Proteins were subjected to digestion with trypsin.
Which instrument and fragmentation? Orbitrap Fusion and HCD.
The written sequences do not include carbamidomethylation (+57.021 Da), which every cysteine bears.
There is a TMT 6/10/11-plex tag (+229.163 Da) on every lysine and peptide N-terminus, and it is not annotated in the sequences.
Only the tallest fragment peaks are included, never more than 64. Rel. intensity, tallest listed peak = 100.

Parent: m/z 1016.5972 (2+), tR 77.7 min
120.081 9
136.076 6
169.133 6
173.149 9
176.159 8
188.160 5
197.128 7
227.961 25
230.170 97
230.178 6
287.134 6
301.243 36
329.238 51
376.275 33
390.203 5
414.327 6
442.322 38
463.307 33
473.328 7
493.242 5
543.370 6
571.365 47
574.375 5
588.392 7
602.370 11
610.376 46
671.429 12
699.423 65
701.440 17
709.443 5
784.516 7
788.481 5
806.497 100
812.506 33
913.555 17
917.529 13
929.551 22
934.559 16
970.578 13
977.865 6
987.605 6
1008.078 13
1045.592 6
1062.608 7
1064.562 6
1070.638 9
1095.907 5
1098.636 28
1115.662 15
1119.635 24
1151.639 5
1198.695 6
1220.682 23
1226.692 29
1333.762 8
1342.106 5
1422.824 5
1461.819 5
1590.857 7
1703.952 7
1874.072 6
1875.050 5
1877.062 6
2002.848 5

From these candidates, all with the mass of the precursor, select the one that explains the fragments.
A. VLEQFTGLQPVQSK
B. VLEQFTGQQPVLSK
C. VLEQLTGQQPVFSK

C

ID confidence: 99%
Identified fragments:
120.08	immonium F
169.13	int(PV-28)
197.13	int(PV)
230.17	cleaved tag
287.13	int(TGQ)
301.24	a(1)
329.24	b(1)
376.28	y(1)
414.33	a(2)
442.32	b(2)
463.31	y(2)
543.37	a(3)
571.37	b(3)
610.38	y(3)
671.43	a(4)
699.42	b(4)
709.44	y(4)
784.52	a(5)
788.48	y(5)-18
806.50	y(5)
812.51	b(5)
913.56	b(6)
917.53	y(6)-17
934.56	y(6)
970.58	b(7)
1008.08	parent-17^2
1045.59	y(7)-17
1062.61	y(7)
1070.64	a(8)
1098.64	b(8)
1119.64	y(8)
1198.70	a(9)
1220.68	y(9)
1226.69	b(9)
1333.76	y(10)
1422.82	b(11)
1461.82	y(11)
1590.86	y(12)
1703.95	y(13)